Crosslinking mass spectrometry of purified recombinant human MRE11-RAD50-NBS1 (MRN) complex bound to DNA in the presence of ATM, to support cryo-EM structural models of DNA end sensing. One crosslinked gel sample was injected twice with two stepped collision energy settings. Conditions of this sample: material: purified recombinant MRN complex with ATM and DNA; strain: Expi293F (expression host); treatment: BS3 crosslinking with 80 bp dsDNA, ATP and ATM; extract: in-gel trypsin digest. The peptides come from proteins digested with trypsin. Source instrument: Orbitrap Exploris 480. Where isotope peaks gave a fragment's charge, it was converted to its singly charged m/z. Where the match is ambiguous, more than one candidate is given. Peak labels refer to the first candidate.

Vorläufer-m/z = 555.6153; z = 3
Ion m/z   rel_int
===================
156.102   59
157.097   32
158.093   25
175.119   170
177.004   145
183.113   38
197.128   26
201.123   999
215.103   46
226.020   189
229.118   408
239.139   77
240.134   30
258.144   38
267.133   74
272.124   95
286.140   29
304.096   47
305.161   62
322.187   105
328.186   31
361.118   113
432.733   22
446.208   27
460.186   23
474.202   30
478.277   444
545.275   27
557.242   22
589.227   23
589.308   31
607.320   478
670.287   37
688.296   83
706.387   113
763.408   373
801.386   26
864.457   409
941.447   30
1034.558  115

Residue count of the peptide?
16 residues.

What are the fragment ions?
157.10 GV internal, 158.09 y1-NH3, 175.12 y1, 201.12 a2, 215.10 VD internal, 229.12 b2, 240.13 TGV-H2O internal, 258.14 TGV internal, 272.12 VDG internal, 286.14 GVE internal, 304.10 DGM internal, 305.16 y2-NH3, 322.19 y2, 328.19 b3, 361.12 DGMG internal, 432.73 y8^2+, 478.28 y4, 589.31 y5-H2O, 607.32 y5, 670.29 b7-H2O, 688.30 b7, 706.39 y6, 763.41 y7, 801.39 b8, 864.46 y8, 941.45 b10-H2O, 1034.56 y10

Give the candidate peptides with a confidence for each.
- DIVDGMGITGVEGVFR: 99%

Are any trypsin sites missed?
Missed sites: 0.

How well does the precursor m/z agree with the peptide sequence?
Error +0.1 ppm vs. calculated m/z 555.6153.